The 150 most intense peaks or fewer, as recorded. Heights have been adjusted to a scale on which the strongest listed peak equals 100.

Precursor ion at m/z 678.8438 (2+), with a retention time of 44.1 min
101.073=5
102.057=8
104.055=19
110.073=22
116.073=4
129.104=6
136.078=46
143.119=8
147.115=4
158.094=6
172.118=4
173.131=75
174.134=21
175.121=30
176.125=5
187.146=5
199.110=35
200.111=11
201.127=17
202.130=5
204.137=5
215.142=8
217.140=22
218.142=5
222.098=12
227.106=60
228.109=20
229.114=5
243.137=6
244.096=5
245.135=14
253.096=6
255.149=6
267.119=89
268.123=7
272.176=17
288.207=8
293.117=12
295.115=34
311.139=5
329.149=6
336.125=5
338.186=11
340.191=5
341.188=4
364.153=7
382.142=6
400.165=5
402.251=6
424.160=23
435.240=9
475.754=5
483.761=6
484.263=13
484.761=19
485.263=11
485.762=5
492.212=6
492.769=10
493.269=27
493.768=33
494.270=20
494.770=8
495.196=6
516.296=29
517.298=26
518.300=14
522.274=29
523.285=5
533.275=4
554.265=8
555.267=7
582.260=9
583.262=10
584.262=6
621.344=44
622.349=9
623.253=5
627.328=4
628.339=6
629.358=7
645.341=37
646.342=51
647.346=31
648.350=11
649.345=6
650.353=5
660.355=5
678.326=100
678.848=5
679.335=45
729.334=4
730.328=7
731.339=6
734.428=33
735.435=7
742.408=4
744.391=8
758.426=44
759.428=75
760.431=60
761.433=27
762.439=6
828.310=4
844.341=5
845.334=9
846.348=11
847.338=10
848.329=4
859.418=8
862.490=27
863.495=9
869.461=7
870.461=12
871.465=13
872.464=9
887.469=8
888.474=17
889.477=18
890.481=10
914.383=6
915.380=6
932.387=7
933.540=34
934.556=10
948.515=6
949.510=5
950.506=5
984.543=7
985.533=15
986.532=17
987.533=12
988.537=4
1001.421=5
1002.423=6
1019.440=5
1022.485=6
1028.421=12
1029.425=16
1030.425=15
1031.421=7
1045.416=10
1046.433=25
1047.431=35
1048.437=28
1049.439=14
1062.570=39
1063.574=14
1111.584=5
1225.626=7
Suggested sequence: MYEAQIVSYPR
Est. probability: 99%
PTMs: none
Chemical formula: C61H93N15O18S
Bond coverage: 10 of 10
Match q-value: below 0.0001
Observed mass: 1355.673 Da
Order not shown by the fragments: none
Annotation: {"101.073": "immonium Q", "102.057": "immonium E", "104.055": "immonium M", "136.078": "immonium Y", "158.094": "y(1)-NH3", "175.121": "y(1)", "176.125": "y(1) 13C", "255.149": "y(2)-NH3", "267.119": "a(2)", "268.123": "a(2) 13C", "272.176": "y(2)", "295.115": "b(2)", "311.139": "int. EAQ-H2O", "329.149": "int. EAQ", "364.153": "int. YEA", "424.160": "b(3)", "435.240": "y(3)", "492.212": "int. YEAQ", "495.196": "b(4)", "522.274": "y(4)", "621.344": "y(5)", "622.349": "y(5) 13C", "623.253": "b(5)", "734.428": "y(6)", "735.435": "y(6) 13C", "862.490": "y(7)", "863.495": "y(7) 13C", "1062.570": "y(9)", "1063.574": "y(9) 13C", "1225.626": "y(10)"}

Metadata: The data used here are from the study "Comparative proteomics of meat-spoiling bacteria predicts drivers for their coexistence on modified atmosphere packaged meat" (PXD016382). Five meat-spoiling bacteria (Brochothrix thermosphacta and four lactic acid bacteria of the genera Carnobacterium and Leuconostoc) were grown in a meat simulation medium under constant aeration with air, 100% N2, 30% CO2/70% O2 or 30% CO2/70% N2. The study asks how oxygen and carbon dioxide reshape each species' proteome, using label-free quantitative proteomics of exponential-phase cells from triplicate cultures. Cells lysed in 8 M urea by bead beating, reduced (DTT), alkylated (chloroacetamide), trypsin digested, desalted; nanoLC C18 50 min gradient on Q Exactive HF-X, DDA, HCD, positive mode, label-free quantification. Sample conditions: material: bacterial cells; medium: meat simulation medium; time: exponential growth phase. Proteins were cut into peptides with trypsin. Fragment spectra were generated by HCD and measured on Q Exactive HF-X.